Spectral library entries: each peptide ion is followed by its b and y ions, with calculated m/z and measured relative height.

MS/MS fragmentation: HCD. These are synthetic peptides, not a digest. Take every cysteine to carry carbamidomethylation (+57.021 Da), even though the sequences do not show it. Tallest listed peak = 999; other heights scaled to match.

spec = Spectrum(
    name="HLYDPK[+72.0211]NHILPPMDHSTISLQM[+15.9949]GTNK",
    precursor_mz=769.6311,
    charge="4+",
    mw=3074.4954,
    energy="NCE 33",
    masses=np.array([147.113, 181.605, 251.150, 261.156, 414.214, 419.225, 529.241, 539.259, 566.260, 595.801, 627.642, 652.343, 656.653, 666.832, 690.335, 694.319, 749.396, 807.403, 826.409, 838.393, 849.761, 872.430, 886.919, 894.435, 940.452, 942.458, 943.461, 1007.519, 1077.511, 1108.567, 1190.595, 1191.599, 1195.599, 1303.679]),
    heights=np.array([145, 194, 999, 102, 83, 100, 543, 487, 102, 267, 124, 297, 87, 66, 80, 84, 77, 141, 99, 42, 199, 146, 346, 393, 294, 130, 131, 286, 64, 215, 57, 53, 106, 316]),
    annotation=["y1", "y3++", "b2", "y2", "b3", "y4", "b4", "b8++", "y5", "b9++", "b15+++", "b10++", "b16+++", "y12++", "b17+++", "y6", "b12++", "y7", "b6", "y15++", "y22+++", "b14++", "y16++", "y8", "b7", "y24+++", "y17++", "y9", "b8", "y10", "b9", "b20++", "y11", "b10"]
)

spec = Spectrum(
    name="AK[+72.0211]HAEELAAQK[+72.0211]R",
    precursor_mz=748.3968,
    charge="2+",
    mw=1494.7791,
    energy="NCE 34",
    masses=np.array([175.119, 272.160, 375.235, 409.219, 480.257, 503.294, 574.331, 609.299, 612.820, 645.368, 712.878, 738.342, 758.452, 851.426, 887.495, 922.463, 993.500, 1016.537, 1087.574, 1121.559, 1224.633]),
    heights=np.array([215, 106, 46, 402, 120, 82, 157, 72, 608, 247, 101, 92, 269, 65, 326, 45, 36, 687, 999, 20, 453]),
    annotation=["y1", "b2", "y2", "b3", "b4", "y3", "y4", "b5", "y10++", "y5", "y11++", "b6", "y6", "b7", "y7", "b8", "b9", "y8", "y9", "b10", "y10"]
)

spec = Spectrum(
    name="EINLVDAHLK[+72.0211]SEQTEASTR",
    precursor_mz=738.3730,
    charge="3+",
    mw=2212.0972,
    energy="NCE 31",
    masses=np.array([175.119, 243.134, 276.167, 357.177, 363.199, 434.236, 461.217, 470.261, 563.278, 604.791, 646.846, 664.326, 729.863, 755.393, 765.381, 792.385, 822.895, 825.920, 872.429, 892.452, 921.427, 928.971, 985.993, 1008.459, 1208.575, 1321.659, 1644.782, 1856.935]),
    heights=np.array([950, 548, 158, 395, 213, 573, 158, 107, 586, 24, 86, 195, 999, 87, 614, 276, 237, 124, 760, 204, 51, 474, 808, 199, 460, 321, 27, 146]),
    annotation=["y1", "b2", "y2", "b3", "y3", "y4", "y8++", "b4", "y5", "y10++", "b11++", "y6", "y12++", "b7", "y13++", "y7", "y14++", "b14++", "y15++", "b8", "y8", "y16++", "y17++", "y9", "y10", "y11", "y14", "y16"]
)

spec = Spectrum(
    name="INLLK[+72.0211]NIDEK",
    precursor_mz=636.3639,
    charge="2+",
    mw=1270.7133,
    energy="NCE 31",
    masses=np.array([147.113, 228.134, 276.155, 341.218, 391.182, 409.716, 454.302, 466.258, 504.266, 522.800, 618.309, 654.419, 768.461, 818.425, 881.545, 931.509, 996.572, 1044.594, 1125.615, 1158.636]),
    heights=np.array([247, 999, 178, 424, 196, 33, 23, 81, 108, 34, 478, 37, 34, 648, 12, 468, 7, 322, 14, 149]),
    annotation=["y1", "b2", "y2", "b3", "y3", "y6++", "b4", "y7++", "y4", "y8++", "y5", "b5", "b6", "y6", "b7", "y7", "b8", "y8", "b9", "y9"]
)

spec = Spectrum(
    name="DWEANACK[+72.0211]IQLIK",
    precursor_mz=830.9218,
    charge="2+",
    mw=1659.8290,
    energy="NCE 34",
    masses=np.array([147.113, 260.197, 302.114, 373.281, 431.156, 501.340, 502.193, 614.424, 687.273, 814.540]),
    heights=np.array([383, 200, 999, 193, 418, 391, 89, 223, 85, 197]),
    annotation=["y1", "y2", "b2", "y3", "b3", "y4", "b4", "y5", "b6", "y6"]
)

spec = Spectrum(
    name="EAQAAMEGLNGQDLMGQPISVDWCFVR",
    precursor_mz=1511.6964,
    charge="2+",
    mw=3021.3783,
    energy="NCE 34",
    masses=np.array([175.119, 201.087, 329.146, 421.256, 767.366, 1068.493, 1278.630, 1463.710]),
    heights=np.array([999, 274, 320, 364, 772, 335, 587, 271]),
    annotation=["y1", "b2", "b3", "y3", "y5", "y8", "y10", "y12"]
)